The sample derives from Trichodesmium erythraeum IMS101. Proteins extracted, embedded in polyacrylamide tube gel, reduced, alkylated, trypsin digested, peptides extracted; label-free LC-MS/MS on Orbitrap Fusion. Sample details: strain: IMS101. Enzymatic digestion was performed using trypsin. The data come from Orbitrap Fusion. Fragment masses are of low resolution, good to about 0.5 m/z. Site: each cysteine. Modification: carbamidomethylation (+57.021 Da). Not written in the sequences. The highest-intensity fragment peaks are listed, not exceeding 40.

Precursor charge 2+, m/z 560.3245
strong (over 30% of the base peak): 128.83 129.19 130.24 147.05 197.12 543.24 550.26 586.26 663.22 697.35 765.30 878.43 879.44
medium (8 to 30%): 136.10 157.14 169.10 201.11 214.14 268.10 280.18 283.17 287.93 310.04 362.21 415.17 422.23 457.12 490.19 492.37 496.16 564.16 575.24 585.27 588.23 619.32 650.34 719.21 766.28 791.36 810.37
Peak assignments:
129.19  y1-H2O+
147.05  y1+
214.14  a2+
650.34  y5+
765.30  y6+
766.28  y6+ 13C
878.43  y7+
879.44  y7+ 13C
Proposed peptide: LKLDFNLEK (prob. 0.99)
Modified residues: none | Precursor error: +0.8 ppm | From protein: Capsular polysaccharide biosynthesis protein-like (Tery_3136, Q10ZQ8) | Neutral mass: 1118.634 Da